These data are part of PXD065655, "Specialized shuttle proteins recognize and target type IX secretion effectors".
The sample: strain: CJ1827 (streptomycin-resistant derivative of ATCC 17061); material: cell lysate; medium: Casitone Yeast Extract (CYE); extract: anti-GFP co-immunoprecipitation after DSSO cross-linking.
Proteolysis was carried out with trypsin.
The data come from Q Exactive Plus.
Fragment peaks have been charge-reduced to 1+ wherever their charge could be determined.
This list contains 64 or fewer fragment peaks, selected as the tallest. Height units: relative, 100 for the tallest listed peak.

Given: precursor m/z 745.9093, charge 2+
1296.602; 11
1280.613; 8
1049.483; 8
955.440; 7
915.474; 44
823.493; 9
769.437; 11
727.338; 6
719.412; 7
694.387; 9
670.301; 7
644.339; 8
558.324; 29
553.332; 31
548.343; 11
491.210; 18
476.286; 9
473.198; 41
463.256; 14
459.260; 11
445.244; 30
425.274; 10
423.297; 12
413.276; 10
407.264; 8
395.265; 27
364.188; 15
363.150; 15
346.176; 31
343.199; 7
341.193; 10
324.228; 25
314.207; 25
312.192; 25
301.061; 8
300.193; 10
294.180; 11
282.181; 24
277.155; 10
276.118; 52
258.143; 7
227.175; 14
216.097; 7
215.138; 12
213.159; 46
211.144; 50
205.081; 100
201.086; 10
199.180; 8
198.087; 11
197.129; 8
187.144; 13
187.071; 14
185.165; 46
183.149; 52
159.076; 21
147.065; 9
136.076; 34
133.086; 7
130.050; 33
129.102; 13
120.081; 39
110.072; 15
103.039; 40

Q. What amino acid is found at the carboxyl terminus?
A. Glutamate, i.e. E.

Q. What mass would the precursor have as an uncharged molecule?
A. Result 1489.804 Da; calc: (m/z − 1.00728) × 2.

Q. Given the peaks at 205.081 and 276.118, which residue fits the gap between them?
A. Spacing 71.037 -> alanine (A), residue mass 71.037.

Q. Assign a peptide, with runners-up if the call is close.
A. VLYSLPITIQSAE[+57.0215]
Est. probability: 90%

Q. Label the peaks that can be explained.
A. 205.081 (y1), 276.118 (y2), 213.159 (b2), 185.165 (a2), 915.474 (y8), 473.198 (y4-18), 136.076 (imm. Y), 346.176 (int(LYS-18)), 553.332 (int(PITIQ)), 445.244 (b4-18), 558.324 (b5-18), 312.192 (int(PIT)), 324.228 (int(LPI)), 491.210 (y4), 364.188 (int(LYS)), 363.150 (y3), 463.256 (b4), 187.071 (y1-18), 294.180 (int(PIT-18)), 425.274 (int(LPIT)), 343.199 (int(TIQ))

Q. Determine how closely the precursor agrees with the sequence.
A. The error is +0.8 ppm, given a calculated m/z of 745.9087.

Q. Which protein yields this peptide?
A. Outer membrane transport energization protein TonB (SAMN05444388_11110, A0A1M5T6L6), residues 255 to 267; number of other genes with the same peptide: 1.